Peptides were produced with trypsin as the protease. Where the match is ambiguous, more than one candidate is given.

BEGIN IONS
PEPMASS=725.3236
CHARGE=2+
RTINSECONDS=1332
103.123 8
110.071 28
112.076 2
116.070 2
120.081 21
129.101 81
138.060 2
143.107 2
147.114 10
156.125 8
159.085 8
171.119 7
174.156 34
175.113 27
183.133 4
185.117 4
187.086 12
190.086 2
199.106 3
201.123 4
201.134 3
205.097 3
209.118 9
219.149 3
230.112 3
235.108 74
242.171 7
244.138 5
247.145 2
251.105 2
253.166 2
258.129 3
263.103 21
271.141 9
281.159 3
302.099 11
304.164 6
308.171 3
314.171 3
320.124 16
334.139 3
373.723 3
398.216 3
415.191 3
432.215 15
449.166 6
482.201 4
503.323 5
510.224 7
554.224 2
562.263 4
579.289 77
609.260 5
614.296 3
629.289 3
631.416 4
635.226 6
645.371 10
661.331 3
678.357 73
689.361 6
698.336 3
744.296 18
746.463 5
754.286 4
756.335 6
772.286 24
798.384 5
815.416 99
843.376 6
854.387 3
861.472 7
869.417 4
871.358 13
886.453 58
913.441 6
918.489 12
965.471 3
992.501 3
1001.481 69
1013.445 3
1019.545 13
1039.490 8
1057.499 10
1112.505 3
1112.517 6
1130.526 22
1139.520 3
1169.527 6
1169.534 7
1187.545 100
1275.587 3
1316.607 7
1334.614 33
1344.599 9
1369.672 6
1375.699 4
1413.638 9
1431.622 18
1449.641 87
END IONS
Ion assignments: 304.164 [y2 +ER]; 579.289 [y4 +FQ]; 678.357 [y5 +V]; 815.416 [y6 +H]; 886.453 [y7 +A]; 1001.481 [y8 +D]; 1130.526 [y9 +E]; 1187.545 [y10 +G]; 1334.614 [y11 +F]; 263.103 [b2 +DF]; 320.124 [b3 +G]; 449.166 [b4 +E]; 635.226 [b6 +DA]; 772.286 [b7 +H]; 871.358 [b8 +V]; 415.191 [y3-NH3]; 562.263 [y4-NH3]; 661.331 [y5-NH3]; 798.384 [y6-NH3]; 1112.517 [y9-H2O]; 1169.534 [y10-H2O]; 1316.607 [y11-H2O]; 754.286 [b7-H2O]; 235.108 [a2]; 744.296 [a7]; 1449.641 [parent]; 205.097 [internal FG]; 219.149 [internal VF-CO]; 247.145 [internal VF]; 302.099 [internal GED]; 308.171 [internal AHV]; 334.139 [internal FGE]; 110.071 [immonium H]; 120.081 [immonium F]
Sequences that fit: {"DFGEDAHVFQER": "confident"}
Calculated mass: 1448.6321 Da | Intensity explained: 65% | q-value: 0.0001 | Precursor neutral mass: 1448.633 Da | Residues the ladder does not order: F9-Q10, E11-R12